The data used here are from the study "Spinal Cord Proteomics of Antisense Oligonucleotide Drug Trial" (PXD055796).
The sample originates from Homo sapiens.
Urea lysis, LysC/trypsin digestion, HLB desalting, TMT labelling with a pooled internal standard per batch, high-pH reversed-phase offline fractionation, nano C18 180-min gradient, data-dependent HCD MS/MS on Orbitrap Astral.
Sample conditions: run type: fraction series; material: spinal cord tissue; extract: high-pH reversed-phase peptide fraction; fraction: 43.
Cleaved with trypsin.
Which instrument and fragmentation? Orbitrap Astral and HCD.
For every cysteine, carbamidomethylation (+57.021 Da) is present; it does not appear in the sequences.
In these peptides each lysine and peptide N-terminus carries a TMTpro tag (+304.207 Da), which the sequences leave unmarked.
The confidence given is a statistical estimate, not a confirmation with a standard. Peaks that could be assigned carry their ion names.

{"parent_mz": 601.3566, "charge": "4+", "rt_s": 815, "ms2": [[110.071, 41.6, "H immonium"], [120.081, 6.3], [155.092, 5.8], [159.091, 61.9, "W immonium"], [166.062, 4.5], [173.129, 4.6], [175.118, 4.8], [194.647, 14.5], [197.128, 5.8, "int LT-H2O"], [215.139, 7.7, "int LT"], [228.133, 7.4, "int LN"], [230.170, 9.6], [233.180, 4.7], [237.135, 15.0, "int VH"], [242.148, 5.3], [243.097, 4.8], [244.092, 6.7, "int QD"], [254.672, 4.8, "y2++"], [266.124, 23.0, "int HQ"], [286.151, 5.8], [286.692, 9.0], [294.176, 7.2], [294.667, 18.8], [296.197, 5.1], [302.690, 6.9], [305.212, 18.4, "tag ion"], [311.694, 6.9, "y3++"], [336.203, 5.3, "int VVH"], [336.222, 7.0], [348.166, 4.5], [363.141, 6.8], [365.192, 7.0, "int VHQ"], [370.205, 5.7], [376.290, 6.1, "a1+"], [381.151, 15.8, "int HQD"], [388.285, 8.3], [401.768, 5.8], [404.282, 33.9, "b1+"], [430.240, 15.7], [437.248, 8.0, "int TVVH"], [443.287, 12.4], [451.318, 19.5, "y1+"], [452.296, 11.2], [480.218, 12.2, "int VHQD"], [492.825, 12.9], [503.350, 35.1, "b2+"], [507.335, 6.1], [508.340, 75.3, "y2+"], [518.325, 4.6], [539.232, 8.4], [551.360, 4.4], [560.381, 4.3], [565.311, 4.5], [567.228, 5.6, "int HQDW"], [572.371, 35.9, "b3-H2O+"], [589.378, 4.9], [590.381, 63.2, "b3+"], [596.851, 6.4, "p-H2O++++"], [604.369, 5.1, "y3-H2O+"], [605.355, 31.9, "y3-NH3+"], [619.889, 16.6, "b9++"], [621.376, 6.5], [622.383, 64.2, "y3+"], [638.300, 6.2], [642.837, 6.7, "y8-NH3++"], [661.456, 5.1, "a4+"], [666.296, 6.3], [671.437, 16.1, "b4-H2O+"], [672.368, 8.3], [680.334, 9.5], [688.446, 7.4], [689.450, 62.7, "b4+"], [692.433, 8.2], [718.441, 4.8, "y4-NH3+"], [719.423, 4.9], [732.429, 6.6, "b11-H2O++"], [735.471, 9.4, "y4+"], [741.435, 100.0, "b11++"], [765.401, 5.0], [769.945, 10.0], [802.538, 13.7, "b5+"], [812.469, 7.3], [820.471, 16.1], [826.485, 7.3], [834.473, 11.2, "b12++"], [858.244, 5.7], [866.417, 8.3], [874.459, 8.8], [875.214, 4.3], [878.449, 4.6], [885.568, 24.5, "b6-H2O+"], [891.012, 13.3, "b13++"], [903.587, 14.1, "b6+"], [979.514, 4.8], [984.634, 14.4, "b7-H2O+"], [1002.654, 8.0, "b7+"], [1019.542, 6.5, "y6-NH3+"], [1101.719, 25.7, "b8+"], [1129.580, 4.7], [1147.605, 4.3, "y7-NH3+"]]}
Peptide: VVSVLTVVHQDWLNGK, probability 99%
Modifications: only the fixed ones
Formula: C98[13C]14H182N24[15N]4O29
Monoisotopic mass: 2401.3979 Da
Precursor error: -0.2 ppm
Intensity explained: 72%
Backbone bonds with an ion: 14 of 15
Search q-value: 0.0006
Protein match: Immunoglobulin heavy constant gamma 2 (IGHG2, P01859)
Observed mass: 2401.397 Da